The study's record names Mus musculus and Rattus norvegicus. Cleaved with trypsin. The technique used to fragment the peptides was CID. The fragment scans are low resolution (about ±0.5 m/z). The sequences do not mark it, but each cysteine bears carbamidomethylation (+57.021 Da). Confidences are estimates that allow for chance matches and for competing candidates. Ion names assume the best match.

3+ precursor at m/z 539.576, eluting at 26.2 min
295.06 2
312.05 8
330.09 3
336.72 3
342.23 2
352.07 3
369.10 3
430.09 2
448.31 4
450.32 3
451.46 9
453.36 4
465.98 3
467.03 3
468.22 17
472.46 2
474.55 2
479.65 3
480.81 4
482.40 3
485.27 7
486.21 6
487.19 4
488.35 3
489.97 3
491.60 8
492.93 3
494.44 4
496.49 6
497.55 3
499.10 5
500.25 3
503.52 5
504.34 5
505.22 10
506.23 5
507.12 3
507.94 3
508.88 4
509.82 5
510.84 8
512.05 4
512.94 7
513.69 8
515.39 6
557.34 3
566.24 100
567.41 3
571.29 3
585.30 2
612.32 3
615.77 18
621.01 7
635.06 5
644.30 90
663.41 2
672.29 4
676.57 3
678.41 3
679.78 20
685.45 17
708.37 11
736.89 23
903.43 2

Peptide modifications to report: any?
No, there is none to report.

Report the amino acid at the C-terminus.
The residue is arginine (R).

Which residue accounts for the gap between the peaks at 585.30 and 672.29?
A gap of 86.99 fits serine (S), residue mass 87.03.

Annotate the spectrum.
- 312.05: b5-H2O
- 330.09: b5
- 448.31: y3
- 468.22: b7-H2O
- 566.24: y10++
- 585.30: y4
- 615.77: y11++
- 644.30: y12++
- 672.29: y5
- 679.78: y13++
- 708.37: y14++
- 736.89: y15++

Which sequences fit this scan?
GSGGAGVGGDTESHLCR (confidence 99%)